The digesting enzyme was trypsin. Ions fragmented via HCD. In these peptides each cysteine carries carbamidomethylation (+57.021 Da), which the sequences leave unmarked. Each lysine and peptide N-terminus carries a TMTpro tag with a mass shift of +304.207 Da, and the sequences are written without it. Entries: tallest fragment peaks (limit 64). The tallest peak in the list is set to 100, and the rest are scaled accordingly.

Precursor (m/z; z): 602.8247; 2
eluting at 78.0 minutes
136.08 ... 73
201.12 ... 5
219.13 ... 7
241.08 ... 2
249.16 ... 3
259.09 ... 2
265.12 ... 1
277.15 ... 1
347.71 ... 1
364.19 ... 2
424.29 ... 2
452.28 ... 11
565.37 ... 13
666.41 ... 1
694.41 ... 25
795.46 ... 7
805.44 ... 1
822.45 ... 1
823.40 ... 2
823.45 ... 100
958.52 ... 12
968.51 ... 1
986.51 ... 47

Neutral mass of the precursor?
With 1.00728 as the proton mass, (m/z − 1.00728) × 2 = 1203.635 Da.

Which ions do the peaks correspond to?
[(136.08, "immonium Y"), (201.12, "y2-H2O"), (219.13, "y2"), (241.08, "EE-H2O internal"), (249.16, "YL-CO internal"), (259.09, "EE internal"), (277.15, "YL internal"), (364.19, "y3-H2O"), (424.29, "a1"), (452.28, "b1"), (565.37, "b2"), (666.41, "a3"), (694.41, "b3"), (795.46, "a4"), (805.44, "b4-H2O"), (823.45, "b4"), (958.52, "a5"), (968.51, "b5-H2O"), (986.51, "b5")]

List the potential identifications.
FLEEYLS [0.98]

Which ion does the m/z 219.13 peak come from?
The peak at m/z 219.13 comes from y2, that is, the last 2 residues (LS), charge 1+.

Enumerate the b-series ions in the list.
b1, b2, b3, b4 and b5.

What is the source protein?
Dolichyl-diphosphooligosaccharide--protein glycosyltransferase subunit DAD1 (Dad1, P61804), residues 12 to 18.